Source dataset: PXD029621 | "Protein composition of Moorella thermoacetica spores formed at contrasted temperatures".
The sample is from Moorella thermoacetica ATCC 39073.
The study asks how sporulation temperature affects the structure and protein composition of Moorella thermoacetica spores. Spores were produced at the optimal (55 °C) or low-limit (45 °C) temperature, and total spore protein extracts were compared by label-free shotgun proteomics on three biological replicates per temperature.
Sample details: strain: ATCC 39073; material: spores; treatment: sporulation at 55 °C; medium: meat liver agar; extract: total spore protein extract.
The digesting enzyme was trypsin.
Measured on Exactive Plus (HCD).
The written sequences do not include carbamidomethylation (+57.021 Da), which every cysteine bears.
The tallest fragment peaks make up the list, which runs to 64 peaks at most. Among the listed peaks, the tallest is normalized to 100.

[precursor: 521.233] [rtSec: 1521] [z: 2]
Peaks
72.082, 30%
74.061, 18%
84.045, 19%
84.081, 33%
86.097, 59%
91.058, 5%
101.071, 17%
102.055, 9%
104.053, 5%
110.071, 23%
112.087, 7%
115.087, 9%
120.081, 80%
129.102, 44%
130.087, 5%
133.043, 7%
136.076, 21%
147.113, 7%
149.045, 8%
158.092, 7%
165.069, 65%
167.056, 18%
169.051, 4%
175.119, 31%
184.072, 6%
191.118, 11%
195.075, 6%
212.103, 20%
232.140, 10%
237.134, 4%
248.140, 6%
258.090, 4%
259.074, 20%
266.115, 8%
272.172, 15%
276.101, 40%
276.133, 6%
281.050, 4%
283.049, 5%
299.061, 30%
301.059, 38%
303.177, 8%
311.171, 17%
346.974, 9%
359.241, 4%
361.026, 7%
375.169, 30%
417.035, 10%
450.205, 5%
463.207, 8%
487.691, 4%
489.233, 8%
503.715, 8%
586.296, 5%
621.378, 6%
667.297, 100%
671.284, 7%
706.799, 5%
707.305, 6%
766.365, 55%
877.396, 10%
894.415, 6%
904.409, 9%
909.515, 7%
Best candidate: M[+15.9949]QVFGCAGR
Certainty: high
Share of listed intensity explained: 49%
Bond coverage: 7 of 8
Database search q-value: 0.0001
Interpreted peaks: 72.082 (imm(V)), 84.045 (imm(Q-NH3)), 101.071 (imm(Q)), 104.053 (imm(M)), 112.087 (imm(R-NH3)), 120.081 (imm(F)), 133.043 (imm(C(cam))), 158.092 (y1-NH3), 175.119 (y1), 212.103 (b2-CH4SO), 232.140 (y2), 258.090 (b2-H2O), 259.074 (b2-NH3), 276.101 (b2), 303.177 (y3), 311.171 (b3-CH4SO), 375.169 (b3), 463.207 (y4), 489.233 (parent-CH4SO++), 667.297 (y6), 766.365 (y7), 877.396 (y8-NH3), 894.415 (y8)